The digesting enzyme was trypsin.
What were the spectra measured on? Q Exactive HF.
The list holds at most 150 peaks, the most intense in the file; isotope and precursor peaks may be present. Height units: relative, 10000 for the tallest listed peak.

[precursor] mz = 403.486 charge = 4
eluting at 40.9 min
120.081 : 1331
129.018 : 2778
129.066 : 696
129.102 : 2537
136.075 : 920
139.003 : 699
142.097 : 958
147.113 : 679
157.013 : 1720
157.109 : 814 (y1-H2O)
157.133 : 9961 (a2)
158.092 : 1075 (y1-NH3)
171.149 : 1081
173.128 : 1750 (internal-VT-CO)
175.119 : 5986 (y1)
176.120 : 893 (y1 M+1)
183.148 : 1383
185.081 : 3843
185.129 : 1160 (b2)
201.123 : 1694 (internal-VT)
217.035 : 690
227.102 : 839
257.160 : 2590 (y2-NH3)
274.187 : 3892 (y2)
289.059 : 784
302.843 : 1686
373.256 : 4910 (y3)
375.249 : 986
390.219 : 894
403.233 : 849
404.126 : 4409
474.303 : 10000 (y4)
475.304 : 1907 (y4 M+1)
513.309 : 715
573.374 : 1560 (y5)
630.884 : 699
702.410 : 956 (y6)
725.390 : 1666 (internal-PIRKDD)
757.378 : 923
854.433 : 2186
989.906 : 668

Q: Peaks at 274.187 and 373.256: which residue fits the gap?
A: The observed gap, 99.069, agrees with the residue mass of valine (V), 99.068.

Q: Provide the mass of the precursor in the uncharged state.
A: From (m/z − 1.00728) × 4 we get 1609.915 Da.

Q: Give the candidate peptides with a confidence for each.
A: AIPIRKDDEVTVVR 99%

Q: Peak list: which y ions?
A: y1, y2, y3, y4, y5 and y6.

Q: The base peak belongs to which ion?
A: The signal at m/z 474.303 is annotated y4: the last 4 residues (TVVR), charge 1+.